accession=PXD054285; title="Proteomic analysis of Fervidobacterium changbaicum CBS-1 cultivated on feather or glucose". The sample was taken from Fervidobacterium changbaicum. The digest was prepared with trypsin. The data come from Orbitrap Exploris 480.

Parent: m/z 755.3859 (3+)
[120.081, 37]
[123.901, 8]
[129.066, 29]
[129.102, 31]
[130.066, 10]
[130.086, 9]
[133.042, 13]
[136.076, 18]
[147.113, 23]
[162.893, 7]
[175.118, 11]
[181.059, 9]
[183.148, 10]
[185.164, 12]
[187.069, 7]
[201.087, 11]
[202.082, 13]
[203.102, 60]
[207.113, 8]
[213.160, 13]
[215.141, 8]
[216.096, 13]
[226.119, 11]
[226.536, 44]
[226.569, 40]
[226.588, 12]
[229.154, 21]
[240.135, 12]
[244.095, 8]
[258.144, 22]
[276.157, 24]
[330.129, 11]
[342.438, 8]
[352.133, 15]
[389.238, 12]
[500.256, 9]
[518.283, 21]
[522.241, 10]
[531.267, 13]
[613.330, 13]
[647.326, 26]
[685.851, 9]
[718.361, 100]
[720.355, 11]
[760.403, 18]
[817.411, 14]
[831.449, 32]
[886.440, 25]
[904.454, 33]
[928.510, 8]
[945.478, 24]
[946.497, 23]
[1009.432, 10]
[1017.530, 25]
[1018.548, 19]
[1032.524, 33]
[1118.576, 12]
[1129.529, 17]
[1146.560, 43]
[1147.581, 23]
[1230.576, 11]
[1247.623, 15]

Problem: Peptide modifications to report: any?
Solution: No modifications to list.

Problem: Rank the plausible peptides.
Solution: AGEGGKLFGSLTNSNIAEEIEK
P(correct): 0.99

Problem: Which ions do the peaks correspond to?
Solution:
- y6, 718.361
- y10, 1146.560
- F immonium, 120.081
- b10, 904.454
- y9, 1032.524
- y7, 831.449
- y1-H2O, 129.102
- b2, 129.066
- y5, 647.326
- b10-H2O, 886.440
- b11, 1017.530
- y2, 276.157
- y8, 945.478
- y1, 147.113
- y2-H2O, 258.144
- y4, 518.283
- b8, 760.403
- y10-NH3, 1129.529
- y11, 1247.623
- b9, 817.411
- b7, 613.330
- int NS, 202.082
- int TN, 216.096
- b12, 1118.576
- y3, 389.238
- y11-NH3, 1230.576
- int AE, 201.087
- int AEE, 330.129
- y2-NH3^2, 130.066
- b6, 500.256
- y1-NH3, 130.086
- int GEG, 244.095
- int LT, 215.141
- int GE, 187.069

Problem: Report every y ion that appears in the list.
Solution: y1, y2, y3, y4, y5, y6, y7, y8, y9, y10 and y11.

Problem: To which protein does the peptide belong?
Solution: Large ribosomal subunit protein bL9 (rplI, A0ABX5QRL1), residues 83 to 104.

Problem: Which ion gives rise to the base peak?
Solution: The peak at m/z 718.361 is the ion y6, which here means the last 6 residues (AEEIEK), charge 1+.

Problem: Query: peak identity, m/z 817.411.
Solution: You are looking at b9 at m/z 817.411, which corresponds to the first 9 residues (AGEGGKLFG), charge 1+.